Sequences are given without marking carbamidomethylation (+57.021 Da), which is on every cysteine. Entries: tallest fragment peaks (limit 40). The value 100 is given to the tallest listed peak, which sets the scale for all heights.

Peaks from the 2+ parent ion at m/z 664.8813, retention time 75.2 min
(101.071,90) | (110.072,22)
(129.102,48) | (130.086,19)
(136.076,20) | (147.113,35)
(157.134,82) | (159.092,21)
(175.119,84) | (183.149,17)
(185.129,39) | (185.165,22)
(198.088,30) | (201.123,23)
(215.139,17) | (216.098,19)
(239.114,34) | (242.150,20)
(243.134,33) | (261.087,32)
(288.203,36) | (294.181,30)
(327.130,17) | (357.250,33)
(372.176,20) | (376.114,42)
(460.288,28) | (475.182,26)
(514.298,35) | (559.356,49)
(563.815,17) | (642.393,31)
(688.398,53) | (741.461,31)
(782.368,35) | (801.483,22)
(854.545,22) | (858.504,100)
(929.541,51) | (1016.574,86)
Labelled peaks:
m/z 175.12: y1+ +R
m/z 288.20: y2+ +I
m/z 460.29: y4+ +TA
m/z 559.36: y5+ +V
m/z 688.40: y6+ +E
m/z 801.48: y7+ +L
m/z 858.50: y8+ +G
m/z 929.54: y9+ +A
m/z 1016.57: y10+ +S
m/z 185.13: b2+ +AL
m/z 563.82: y11-H2O++
m/z 157.13: a2+
m/z 198.09: QS-H2O internal
m/z 201.12: VT internal
m/z 215.14: LE-CO internal
m/z 216.10: QS internal
m/z 242.15: LQ internal
m/z 243.13: LE internal
m/z 101.07: imm(Q)
Possible identities: {"ALQSAGLEVTAIR": "99%"}
Modified residues: none; Calculated mass: 1327.7460 Da; Bond coverage: 10 of 12; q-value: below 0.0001; Protein match: Small ribosomal subunit protein uS11 (rpsK, P66356); Protein positions: 99-111; Species: Staphylococcus aureus; Neutral mass: 1327.748 Da

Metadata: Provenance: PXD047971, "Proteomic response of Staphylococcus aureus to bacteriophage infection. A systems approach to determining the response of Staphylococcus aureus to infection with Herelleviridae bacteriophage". Sampled organism(s): Staphylococcus aureus. Protein cleavage by trypsin. Instrument of acquisition: Q Exactive HF.